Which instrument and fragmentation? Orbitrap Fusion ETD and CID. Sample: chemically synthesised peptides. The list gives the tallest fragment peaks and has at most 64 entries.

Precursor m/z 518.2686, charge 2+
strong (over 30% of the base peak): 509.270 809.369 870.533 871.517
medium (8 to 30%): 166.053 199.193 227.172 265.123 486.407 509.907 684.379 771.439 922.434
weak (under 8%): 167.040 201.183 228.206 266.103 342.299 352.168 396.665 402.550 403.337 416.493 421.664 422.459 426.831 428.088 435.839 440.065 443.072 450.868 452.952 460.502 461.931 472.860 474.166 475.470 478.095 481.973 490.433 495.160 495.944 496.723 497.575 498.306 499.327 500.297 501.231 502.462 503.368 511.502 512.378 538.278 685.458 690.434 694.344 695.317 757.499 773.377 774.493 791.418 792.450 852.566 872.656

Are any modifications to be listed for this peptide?
Yes, as follows: oxidation on M8.

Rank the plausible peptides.
ILDRWSVM(ox) [0.99]

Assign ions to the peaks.
166.053  y1
227.172  b2
265.123  y2
396.665  y6-NH3 2+
498.306  b4
509.270  precursor-H2O 2+
684.379  b5
694.344  y5
771.439  b6
809.369  y6
922.434  y7

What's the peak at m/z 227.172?
It is b2 at m/z 227.172: the first 2 residues (IL), charge 1+.

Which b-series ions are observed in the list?
b2, b4, b5 and b6.

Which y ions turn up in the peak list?
y1, y2, y5, y6 and y7.

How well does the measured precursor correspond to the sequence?
The computed m/z is 518.2682; the error is therefore +0.7 ppm.